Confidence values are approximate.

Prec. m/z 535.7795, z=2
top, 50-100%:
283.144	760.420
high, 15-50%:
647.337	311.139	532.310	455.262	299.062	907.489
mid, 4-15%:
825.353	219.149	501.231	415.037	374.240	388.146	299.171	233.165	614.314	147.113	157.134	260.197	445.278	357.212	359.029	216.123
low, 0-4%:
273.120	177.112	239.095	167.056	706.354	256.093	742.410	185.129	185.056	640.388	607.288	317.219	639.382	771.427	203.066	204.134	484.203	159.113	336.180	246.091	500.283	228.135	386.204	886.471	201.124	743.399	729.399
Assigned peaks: 147.113 y1, 260.197 y2, 374.240 y3, 445.278 y4, 532.310 y5, 647.337 y6, 760.420 y7, 907.489 y8, 311.139 b2, 357.212 y3-NH3, 742.410 y7-H2O, 743.399 y7-NH3, 283.144 a2, 185.056 DS-H2O internal, 203.066 DS internal, 228.135 NL internal, 273.120 SAN internal, 299.171 ANL internal, 386.204 SANL internal, 388.146 DSAN internal
Possible sequences:
  YFIDSANLK - 0.99
Modified residues: none; Elemental formula: C50H75N11O15; Theoretical neutral mass: 1069.5444 Da; Mass error: +0.0 ppm; Explained intensity: 72%; Bonds covered: 8 of 8; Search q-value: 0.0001; Order not shown by the fragments: none

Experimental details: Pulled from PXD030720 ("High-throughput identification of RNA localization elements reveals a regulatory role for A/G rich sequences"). Sample species: Mus musculus. Experimental condition: material: RNA pull-down eluate from differentiated neuronal cell lysate; extract: desthiobiotinylated RNA affinity purification. The proteins had been digested by trypsin. Acquired on Q Exactive HF. Peaks come from MaxQuant's processed lists, in which most multiply charged fragments are given as 1+.